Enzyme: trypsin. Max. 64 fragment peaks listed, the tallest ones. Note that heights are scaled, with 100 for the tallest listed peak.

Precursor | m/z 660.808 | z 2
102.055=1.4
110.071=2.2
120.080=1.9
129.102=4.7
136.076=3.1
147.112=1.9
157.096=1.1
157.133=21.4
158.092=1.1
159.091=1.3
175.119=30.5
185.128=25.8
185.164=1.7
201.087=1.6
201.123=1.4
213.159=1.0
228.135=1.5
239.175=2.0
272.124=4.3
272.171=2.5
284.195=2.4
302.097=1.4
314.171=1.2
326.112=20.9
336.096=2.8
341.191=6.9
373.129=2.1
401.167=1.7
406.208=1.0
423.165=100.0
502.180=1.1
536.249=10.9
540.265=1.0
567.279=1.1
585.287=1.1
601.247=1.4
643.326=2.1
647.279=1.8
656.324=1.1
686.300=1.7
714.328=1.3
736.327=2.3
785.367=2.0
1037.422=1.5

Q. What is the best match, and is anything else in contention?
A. ALVGDEAELPC(+47.98)R (good, 90%)

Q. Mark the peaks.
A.
- 102.06: immonium E
- 129.10: int(VG-CO)
- 157.10: int(VG)
- 157.13: a(2)
- 158.09: y(1)-NH3
- 175.12: y(1)
- 185.13: b(2)
- 185.16: int(LV-CO)
- 201.09: int(EA)
- 213.16: int(LV)
- 272.12: int(VGD)
- 284.20: b(3)
- 302.10: int(GDE)
- 314.17: int(AEL)
- 326.11: y(2)
- 401.17: int(VGDE)
- 423.17: y(3)
- 536.25: y(4)
- 567.28: b(6)-H2O
- 585.29: b(6)
- 647.28: y(5)-H2O
- 656.32: b(7)
- 736.33: y(6)
- 785.37: b(8)
- 1037.42: y(9)

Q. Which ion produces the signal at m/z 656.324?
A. Peak at m/z 656.324, assigned b(7): the first 7 residues (ALVGDEA), charge 1+.

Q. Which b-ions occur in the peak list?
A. b2, b3, b6, b7 and b8.

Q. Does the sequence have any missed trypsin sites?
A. Missed sites: 0.